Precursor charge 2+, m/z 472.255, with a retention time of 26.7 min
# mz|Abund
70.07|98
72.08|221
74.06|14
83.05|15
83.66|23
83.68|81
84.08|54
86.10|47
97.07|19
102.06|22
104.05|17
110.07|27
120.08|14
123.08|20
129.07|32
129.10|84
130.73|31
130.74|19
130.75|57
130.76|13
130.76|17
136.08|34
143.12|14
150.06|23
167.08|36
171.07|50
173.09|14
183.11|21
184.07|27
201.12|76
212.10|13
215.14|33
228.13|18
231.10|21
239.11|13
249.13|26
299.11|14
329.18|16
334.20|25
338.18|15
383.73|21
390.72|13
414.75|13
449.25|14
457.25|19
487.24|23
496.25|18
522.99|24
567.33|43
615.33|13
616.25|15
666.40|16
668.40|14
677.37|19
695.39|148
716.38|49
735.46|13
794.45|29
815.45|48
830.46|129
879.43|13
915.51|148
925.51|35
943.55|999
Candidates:
1. GAVTKTHVM: high
Monoisotopic mass: 942.4957 Da | Matched intensity: 24% | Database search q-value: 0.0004 | Observed mass: 942.495 Da | Order taken from the database: G1-A2, T6-H7
Matched peaks: 72.08 is V immonium | 74.06 is T immonium | 84.08 is K-NH3 immonium | 104.05 is M immonium | 110.07 is H immonium | 129.07 is b_2 | 150.06 is y_1 | 228.13 is b_3 | 249.13 is y_2 | 329.18 is b_4 | 338.18 is internal THV | 487.24 is y_4 | 615.33 is y_5 | 677.37 is b_7-H2O | 695.39 is b_7 | 716.38 is y_6 | 794.45 is b_8 | 815.45 is y_7

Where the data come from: Source species: Homo sapiens. The study sought tumor-specific antigens for an anti-leukemia vaccine by deep profiling of MHC class I-presented peptides from primary acute myeloid leukemia samples of 19 patients. Immunopeptidomes were searched against personalized canonical proteomes derived from each patient's RNA sequencing. One patient sample was expanded as a xenograft tumor in immunodeficient mice. Was there a digestion step? No, the peptides were measured without protease treatment. Acquired on Q Exactive HF.